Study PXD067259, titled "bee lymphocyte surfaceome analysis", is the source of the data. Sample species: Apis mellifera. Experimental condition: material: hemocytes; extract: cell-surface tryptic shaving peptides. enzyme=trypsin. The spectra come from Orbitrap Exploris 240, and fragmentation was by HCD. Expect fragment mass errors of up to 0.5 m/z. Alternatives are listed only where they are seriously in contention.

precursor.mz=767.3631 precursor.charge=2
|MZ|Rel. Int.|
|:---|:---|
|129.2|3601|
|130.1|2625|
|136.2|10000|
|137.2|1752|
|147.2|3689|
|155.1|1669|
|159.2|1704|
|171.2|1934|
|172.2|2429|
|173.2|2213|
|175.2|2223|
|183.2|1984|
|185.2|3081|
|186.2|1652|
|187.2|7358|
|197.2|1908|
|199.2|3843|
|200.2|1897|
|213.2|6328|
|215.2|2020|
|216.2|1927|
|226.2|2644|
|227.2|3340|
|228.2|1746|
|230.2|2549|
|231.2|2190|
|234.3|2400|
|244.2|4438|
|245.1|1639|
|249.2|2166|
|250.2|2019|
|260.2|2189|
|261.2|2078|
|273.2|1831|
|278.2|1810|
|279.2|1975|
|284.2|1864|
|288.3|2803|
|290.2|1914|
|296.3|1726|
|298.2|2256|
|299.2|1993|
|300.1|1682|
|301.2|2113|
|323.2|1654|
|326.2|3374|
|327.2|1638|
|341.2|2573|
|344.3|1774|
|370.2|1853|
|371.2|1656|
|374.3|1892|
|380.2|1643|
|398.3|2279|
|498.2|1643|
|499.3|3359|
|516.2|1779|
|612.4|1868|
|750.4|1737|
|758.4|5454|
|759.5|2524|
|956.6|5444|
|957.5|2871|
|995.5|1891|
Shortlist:
1. GNENYPTPSNAEIK 90%
Formula: C65H100N18O25
Precursor mass error: +0.6 ppm
Matched intensity: 24%
Backbone bonds with an ion: 5 of 13
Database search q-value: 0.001
From protein: YTH domain-containing family protein 1 (551840, A0A7M7RB45)
Fragment annotation:
| m/z | ion |
|---|---|
| 136.2 | immonium Y |
| 956.6 | y9 |
| 147.2 | y1 |
| 129.2 | y1-H2O |
| 957.5 | y9 13C |
| 172.2 | b2 |
| 398.3 | b4-NH3 |
| 260.2 | y2 |
| 301.2 | b3 |
| 284.2 | b3-NH3 |
| 273.2 | a3 |
| 155.1 | b2-NH3 |